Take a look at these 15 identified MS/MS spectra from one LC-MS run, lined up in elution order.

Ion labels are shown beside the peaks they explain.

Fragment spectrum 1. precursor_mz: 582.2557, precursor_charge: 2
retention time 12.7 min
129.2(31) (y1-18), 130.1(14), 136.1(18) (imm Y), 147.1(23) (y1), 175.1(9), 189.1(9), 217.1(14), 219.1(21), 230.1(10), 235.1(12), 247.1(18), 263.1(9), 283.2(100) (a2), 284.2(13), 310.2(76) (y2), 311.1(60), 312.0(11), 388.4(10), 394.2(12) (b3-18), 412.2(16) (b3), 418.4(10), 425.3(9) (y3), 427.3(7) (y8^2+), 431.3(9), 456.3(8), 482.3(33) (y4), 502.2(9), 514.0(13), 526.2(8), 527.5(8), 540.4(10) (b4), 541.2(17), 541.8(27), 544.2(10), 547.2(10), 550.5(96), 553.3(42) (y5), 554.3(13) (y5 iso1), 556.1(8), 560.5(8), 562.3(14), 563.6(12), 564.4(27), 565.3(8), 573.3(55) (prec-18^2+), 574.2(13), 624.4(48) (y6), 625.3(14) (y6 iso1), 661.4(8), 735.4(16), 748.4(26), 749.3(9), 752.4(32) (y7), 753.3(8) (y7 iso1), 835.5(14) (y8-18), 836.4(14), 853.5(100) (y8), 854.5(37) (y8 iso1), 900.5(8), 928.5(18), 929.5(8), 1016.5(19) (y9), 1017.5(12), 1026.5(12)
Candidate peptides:
- M[Oxidation]YTQAAGDYK (0.99)
Chemical formula: C50H74N12O18S
Matched intensity: 52%
Cleavages seen: 9 of 9

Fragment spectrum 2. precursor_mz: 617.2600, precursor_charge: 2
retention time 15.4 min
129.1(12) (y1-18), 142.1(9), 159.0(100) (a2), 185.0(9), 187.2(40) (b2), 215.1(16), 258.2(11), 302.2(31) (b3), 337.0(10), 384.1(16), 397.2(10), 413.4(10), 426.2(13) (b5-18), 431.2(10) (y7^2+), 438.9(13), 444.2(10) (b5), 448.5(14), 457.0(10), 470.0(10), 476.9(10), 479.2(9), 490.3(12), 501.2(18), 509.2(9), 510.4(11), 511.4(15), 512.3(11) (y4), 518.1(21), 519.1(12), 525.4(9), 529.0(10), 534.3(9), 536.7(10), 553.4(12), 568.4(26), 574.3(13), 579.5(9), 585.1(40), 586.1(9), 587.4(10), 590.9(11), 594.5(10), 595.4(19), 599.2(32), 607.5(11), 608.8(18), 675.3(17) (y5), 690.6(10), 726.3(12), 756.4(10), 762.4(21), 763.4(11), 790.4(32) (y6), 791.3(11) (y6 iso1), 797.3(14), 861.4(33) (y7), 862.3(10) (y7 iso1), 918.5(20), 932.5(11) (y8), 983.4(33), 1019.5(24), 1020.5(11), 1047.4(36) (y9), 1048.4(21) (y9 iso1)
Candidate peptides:
- SVDAADYAM[Oxidation]M[Oxidation]K (0.99)
Chemical formula: C50H80N12O20S2
Matched intensity: 37%
Cleavages seen: 6 of 10

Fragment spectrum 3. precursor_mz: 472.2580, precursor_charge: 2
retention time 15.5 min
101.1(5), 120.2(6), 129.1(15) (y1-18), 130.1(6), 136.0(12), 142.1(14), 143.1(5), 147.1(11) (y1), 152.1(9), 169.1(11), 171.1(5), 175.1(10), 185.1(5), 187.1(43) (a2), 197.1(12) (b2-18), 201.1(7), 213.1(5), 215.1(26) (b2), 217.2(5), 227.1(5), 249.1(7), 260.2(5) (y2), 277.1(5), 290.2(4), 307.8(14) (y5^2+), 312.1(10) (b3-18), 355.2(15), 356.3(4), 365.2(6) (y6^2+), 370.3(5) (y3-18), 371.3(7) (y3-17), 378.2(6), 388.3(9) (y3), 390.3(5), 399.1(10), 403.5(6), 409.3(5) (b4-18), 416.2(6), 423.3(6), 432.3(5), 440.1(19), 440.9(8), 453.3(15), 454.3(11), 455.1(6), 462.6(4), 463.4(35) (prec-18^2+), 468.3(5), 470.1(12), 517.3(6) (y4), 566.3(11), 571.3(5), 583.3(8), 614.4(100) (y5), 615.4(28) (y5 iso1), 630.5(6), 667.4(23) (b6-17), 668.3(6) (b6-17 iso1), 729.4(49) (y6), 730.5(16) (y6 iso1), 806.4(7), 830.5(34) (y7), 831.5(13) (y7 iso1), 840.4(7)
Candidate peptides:
- LTDPEQIK (0.99)
Chemical formula: C41H70N10O15
Matched intensity: 61%
Cleavages seen: 7 of 7

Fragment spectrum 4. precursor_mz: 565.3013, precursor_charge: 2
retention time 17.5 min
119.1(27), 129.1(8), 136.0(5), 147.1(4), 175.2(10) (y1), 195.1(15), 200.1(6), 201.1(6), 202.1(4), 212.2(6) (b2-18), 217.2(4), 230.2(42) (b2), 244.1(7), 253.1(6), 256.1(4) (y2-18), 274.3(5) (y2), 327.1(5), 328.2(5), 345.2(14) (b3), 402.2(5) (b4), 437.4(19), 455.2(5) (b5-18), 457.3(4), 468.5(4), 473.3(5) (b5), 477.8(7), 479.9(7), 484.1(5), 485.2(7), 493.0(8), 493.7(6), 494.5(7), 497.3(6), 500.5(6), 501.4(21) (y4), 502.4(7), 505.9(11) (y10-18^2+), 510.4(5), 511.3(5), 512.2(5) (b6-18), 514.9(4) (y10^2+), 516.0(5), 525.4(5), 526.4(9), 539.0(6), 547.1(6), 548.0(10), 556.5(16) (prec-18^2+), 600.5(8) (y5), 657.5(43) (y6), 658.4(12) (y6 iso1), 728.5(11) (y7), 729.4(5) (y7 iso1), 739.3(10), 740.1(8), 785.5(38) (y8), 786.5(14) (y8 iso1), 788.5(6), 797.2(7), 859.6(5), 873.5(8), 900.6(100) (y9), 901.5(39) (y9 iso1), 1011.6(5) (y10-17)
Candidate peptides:
- TQDGAGVNLVR (0.99)
Chemical formula: C46H80N16O17
Matched intensity: 60%
Cleavages seen: 9 of 10

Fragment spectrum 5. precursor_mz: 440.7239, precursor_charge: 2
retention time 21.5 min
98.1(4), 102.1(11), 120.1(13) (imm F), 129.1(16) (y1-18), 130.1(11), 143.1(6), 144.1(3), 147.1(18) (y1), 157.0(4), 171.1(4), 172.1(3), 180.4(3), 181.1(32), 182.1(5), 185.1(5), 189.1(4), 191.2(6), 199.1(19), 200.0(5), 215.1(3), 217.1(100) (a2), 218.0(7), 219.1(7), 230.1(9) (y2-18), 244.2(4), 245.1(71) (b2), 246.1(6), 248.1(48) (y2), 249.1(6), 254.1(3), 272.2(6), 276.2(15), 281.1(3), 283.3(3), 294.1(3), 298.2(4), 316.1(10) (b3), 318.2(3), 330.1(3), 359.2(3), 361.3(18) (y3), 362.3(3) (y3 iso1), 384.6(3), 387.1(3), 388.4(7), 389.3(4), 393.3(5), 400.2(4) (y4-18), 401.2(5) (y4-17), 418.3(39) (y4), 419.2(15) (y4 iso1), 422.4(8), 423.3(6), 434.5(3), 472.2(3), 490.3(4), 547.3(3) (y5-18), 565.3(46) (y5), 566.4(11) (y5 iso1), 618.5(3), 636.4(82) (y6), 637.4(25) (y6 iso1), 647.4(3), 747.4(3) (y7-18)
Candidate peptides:
- DEAFGITK (0.99)
Chemical formula: C39H61N9O14
Matched intensity: 68%
Cleavages seen: 6 of 7

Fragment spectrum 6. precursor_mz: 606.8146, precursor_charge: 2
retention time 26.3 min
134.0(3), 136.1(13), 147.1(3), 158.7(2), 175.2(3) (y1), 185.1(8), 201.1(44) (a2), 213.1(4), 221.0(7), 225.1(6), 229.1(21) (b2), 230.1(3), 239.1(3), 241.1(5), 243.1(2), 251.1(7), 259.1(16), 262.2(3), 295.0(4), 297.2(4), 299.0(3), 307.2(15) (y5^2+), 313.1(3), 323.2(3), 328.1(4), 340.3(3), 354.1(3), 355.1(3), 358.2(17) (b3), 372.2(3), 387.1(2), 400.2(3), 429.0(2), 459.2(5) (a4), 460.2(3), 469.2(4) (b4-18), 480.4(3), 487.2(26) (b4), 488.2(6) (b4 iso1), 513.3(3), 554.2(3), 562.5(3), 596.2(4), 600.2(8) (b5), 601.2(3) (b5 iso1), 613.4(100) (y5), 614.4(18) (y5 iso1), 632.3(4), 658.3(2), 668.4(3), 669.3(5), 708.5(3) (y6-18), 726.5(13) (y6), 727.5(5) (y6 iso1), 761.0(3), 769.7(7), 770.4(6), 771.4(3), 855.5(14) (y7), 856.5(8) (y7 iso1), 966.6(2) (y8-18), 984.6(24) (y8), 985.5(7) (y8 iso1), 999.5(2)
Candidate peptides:
- DIEEIPQNVR (0.99)
Chemical formula: C51H85N15O19
Matched intensity: 66%
Cleavages seen: 5 of 9

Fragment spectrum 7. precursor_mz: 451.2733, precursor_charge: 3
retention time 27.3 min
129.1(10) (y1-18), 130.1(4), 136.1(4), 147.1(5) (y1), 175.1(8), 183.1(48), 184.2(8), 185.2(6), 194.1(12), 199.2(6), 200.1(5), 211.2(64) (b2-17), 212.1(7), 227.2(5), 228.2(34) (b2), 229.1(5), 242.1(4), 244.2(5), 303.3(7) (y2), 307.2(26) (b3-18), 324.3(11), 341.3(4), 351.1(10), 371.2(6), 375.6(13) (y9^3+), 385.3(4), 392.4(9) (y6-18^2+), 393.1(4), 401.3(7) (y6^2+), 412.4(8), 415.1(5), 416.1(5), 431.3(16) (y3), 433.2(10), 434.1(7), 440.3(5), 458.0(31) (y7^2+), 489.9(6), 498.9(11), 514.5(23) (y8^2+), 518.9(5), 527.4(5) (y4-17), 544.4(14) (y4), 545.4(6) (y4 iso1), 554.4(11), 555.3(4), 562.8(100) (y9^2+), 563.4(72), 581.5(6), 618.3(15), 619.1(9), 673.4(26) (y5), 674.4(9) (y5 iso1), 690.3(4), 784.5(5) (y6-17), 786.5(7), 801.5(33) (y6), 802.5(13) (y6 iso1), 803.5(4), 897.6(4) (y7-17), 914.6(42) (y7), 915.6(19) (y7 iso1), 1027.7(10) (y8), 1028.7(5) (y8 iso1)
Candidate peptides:
- VQPLLQEIQRK (0.99)
Chemical formula: C60H106N18O17
Matched intensity: 60%
Cleavages seen: 9 of 10

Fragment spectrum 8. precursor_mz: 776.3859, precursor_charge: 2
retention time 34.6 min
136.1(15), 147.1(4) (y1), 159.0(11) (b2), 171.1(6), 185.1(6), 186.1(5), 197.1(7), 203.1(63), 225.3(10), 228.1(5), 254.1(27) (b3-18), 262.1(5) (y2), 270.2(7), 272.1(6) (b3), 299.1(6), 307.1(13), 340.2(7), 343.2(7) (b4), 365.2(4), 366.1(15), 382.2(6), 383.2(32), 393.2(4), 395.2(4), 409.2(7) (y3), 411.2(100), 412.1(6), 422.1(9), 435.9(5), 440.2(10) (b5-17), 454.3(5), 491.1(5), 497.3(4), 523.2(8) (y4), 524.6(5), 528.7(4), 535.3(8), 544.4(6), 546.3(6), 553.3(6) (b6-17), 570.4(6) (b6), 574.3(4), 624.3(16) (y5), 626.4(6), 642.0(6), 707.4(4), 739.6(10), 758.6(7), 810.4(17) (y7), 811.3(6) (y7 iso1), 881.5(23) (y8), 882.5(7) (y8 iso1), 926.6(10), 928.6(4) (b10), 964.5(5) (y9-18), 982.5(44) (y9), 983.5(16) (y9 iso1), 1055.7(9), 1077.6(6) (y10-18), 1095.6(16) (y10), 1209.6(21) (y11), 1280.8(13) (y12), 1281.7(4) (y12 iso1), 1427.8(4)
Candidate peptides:
- GTIANLTAADTNFDK (0.99)
Chemical formula: C66H106N18O25
Matched intensity: 40%
Cleavages seen: 12 of 14

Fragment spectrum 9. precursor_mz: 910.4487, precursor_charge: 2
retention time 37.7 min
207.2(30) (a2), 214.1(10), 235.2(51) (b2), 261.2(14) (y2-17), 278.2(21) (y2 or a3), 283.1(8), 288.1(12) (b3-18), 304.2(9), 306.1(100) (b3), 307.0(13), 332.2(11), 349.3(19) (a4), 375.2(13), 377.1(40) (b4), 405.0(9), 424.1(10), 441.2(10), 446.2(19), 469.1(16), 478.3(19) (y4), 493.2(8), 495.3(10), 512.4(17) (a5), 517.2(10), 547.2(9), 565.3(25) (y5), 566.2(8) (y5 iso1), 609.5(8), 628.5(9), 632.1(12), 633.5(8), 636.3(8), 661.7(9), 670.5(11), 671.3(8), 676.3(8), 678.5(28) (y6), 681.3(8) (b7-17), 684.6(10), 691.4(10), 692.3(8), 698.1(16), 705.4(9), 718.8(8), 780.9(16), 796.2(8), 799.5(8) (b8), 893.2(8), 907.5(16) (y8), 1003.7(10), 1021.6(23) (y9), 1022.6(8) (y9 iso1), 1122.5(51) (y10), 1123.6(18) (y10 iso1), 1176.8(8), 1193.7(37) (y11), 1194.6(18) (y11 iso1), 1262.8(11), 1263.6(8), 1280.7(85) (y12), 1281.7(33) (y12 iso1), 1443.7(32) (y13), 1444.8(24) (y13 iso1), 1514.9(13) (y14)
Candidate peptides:
- YAAAYSATNTQLSSIMK (0.99)
Chemical formula: C79H126N20O27S
Matched intensity: 67%
Cleavages seen: 11 of 16

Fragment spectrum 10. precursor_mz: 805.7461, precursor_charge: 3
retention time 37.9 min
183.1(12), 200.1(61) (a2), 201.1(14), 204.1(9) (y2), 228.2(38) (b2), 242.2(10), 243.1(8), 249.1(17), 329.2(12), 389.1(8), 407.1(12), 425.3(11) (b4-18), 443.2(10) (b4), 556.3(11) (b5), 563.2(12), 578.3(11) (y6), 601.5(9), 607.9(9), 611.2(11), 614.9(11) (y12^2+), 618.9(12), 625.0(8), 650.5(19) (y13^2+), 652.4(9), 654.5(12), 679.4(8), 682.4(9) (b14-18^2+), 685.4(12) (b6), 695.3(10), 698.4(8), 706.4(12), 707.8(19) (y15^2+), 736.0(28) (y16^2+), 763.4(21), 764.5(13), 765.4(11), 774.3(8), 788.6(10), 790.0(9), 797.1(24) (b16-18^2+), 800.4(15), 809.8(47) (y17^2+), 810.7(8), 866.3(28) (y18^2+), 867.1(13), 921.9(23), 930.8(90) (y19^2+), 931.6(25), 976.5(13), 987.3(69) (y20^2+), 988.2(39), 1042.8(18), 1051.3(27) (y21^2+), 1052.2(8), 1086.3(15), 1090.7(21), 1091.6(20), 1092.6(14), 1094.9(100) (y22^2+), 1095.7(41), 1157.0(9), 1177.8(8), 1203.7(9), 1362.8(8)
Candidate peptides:
- NLSQIELFGGGAHGQTQVSSTVGK (0.99)
Chemical formula: C103H167N31O36
Matched intensity: 52%
Cleavages seen: 12 of 23

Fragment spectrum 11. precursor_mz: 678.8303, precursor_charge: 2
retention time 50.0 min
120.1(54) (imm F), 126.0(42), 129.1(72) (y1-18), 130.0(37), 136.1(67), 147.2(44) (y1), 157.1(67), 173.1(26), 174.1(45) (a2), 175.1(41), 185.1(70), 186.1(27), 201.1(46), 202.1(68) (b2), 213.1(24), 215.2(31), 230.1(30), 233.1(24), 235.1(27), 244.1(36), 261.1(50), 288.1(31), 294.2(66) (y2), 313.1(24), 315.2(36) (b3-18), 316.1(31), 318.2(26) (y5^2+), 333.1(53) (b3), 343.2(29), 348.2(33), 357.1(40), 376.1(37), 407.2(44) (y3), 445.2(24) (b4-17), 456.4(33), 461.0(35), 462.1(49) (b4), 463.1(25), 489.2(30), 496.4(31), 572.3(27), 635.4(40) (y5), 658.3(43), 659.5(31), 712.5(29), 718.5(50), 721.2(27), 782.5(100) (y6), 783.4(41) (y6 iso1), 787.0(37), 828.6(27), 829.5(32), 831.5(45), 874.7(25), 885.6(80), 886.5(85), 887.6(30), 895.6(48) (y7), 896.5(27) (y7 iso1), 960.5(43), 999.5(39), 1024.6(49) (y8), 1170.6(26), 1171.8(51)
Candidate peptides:
- NSMEIFDIIM[Oxidation]K (0.99)
Chemical formula: C59H97N13O19S2
Matched intensity: 34%
Cleavages seen: 8 of 10

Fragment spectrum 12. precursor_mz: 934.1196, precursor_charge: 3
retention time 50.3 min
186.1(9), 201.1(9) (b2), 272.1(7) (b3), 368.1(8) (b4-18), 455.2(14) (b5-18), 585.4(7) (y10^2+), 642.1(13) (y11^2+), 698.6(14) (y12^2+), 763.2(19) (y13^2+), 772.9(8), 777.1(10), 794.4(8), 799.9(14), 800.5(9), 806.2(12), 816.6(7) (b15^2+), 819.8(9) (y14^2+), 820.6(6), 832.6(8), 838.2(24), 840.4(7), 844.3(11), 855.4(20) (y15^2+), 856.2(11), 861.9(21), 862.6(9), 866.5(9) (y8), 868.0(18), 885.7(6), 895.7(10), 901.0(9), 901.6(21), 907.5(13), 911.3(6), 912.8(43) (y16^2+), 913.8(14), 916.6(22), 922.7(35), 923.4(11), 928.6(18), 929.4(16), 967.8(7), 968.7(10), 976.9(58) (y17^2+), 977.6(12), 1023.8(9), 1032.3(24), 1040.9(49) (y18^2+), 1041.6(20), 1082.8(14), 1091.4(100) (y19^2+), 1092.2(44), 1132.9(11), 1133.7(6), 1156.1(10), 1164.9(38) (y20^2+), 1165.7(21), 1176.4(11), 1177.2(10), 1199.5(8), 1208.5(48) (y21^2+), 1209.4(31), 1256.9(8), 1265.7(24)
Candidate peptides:
- EAANSM[Oxidation]TQQDAIELLFRPSFSTAEK (0.99)
Chemical formula: C120H190N32O43S
Matched intensity: 42%
Cleavages seen: 15 of 24

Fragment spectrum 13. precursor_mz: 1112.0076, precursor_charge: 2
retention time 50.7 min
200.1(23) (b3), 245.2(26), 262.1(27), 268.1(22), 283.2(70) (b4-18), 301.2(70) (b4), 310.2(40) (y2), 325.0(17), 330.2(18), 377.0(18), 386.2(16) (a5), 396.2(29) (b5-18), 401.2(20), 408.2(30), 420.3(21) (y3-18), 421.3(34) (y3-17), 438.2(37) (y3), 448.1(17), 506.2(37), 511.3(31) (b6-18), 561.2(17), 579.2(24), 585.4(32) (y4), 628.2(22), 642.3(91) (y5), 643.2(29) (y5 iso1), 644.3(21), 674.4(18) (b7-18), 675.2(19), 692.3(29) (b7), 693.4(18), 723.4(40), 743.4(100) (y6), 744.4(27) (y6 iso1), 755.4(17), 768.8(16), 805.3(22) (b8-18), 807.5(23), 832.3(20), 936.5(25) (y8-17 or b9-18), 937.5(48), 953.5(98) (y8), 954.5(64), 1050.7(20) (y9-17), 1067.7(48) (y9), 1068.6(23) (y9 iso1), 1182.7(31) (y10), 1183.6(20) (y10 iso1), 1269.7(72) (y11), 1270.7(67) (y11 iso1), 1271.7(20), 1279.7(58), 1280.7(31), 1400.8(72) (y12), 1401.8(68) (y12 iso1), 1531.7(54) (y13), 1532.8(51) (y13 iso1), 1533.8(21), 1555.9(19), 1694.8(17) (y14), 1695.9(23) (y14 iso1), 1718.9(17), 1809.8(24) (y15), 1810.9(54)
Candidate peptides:
- GAATIDYMMSDNPITGFQYK (0.99)
Chemical formula: C98H147N23O32S2
Matched intensity: 64%
Cleavages seen: 15 of 19

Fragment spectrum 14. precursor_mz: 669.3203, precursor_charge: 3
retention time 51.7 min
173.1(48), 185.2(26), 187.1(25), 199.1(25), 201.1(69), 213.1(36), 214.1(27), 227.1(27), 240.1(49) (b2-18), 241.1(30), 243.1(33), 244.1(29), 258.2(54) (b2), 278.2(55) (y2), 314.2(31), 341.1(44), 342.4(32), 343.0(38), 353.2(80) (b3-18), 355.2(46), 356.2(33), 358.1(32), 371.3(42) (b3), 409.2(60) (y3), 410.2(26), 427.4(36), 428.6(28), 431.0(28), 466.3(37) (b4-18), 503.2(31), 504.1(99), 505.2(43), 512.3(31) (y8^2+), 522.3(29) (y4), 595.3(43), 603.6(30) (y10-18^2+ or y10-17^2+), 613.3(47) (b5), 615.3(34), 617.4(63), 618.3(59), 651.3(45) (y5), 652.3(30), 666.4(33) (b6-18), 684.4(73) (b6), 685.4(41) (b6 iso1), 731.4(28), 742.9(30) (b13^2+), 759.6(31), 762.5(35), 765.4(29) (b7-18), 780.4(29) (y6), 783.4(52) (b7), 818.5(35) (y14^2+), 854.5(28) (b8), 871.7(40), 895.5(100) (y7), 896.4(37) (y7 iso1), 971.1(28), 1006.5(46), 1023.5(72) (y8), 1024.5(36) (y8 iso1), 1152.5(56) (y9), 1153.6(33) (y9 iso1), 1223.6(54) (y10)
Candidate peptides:
- EQLLEAVAEQDEELMMK (0.99)
Chemical formula: C84H140N20O32S2
Matched intensity: 49%
Cleavages seen: 13 of 16

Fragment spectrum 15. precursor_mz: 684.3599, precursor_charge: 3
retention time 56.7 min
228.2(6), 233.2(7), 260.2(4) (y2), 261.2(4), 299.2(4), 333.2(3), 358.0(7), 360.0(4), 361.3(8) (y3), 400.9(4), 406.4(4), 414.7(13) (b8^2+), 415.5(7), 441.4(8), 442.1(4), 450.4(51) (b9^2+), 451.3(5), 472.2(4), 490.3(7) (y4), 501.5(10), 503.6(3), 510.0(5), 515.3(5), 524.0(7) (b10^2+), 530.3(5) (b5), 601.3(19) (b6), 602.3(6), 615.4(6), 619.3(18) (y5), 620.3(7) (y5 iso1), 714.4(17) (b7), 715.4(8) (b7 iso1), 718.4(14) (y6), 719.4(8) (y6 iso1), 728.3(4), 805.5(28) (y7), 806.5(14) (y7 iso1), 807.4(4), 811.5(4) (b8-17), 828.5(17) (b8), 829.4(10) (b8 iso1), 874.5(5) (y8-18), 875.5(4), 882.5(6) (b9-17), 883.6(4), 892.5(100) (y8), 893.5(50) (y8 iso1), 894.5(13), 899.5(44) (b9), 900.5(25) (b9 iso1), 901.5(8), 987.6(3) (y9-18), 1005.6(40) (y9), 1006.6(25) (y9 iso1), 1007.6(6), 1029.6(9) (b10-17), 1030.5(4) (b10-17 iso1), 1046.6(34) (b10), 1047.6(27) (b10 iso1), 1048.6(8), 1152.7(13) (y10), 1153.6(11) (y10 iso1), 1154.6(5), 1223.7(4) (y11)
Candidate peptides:
- KNSEAALNAFISSVEETLK (0.99)
Chemical formula: C89H147N23O32
Matched intensity: 80%
Cleavages seen: 13 of 18

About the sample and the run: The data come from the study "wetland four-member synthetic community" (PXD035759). Sample conditions: organism: Ruminiclostridium cellulolyticum + Desulfovibrio vulgaris + Methanospirillum hungatei + Methanosaeta concilii; strain: H10 + Hildenborough + JF-1 + GP6; material: cells (quad-culture cell pellet); medium: modified VM medium with 10 g/L cellulose. The protease here was trypsin. Instrument: LTQ Orbitrap Elite, HCD. Fragments were measured at unit resolution, so match them within 0.5 m/z.